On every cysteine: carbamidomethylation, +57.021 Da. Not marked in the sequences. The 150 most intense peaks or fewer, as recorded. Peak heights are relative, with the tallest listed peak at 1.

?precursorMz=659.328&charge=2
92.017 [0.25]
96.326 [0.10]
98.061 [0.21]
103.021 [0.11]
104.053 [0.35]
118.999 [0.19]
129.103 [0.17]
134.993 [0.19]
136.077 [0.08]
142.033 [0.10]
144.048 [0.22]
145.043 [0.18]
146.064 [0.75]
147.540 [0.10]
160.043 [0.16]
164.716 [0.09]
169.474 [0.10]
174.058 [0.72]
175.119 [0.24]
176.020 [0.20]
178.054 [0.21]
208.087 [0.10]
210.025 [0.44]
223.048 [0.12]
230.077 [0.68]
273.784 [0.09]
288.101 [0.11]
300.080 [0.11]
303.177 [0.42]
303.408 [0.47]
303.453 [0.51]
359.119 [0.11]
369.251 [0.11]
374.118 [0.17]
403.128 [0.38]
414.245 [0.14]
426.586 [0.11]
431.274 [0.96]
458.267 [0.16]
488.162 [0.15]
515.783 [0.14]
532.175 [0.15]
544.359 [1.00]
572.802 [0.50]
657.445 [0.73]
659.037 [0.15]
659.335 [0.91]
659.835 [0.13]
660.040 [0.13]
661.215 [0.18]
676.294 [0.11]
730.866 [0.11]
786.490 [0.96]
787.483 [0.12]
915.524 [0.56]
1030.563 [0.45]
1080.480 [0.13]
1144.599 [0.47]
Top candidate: (ac)-MNDEEIIKQR
Confidence in the match: very high
Formula: C54H92N16O20S | Share of listed intensity explained: 62% | Backbone bonds with an ion: 9 of 9 | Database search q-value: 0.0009 | Protein match: THO complex protein 7 (Dvir\GJ12688, B4LHD6) | Observed mass: 1316.641 Da | Order not fixed by the main ion series: none
Fragment matches: imm M 104.05; a1 146.06; b1 174.06; y1 175.12; ND internal 230.08; b2 288.10; y2 303.18; NDE internal 359.12; DEE internal 374.12; b3 403.13; y3-NH3 414.25; y3 431.27; y7^2 458.27; NDEE internal 488.16; y8^2 515.78; b4 532.18; y4 544.36; y9^2 572.80; y5 657.45; b5 661.22; y6 786.49; y7 915.52; y8 1030.56; y9 1144.60

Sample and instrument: Origin (species): Drosophila virilis. Conditions of this sample: treatment: FLAG-only control pull-down; extract: anti-FLAG affinity purification, on-bead tryptic digest. Protease used: trypsin. The mass spectrometer used was Q Exactive HF, with HCD as the fragmentation method.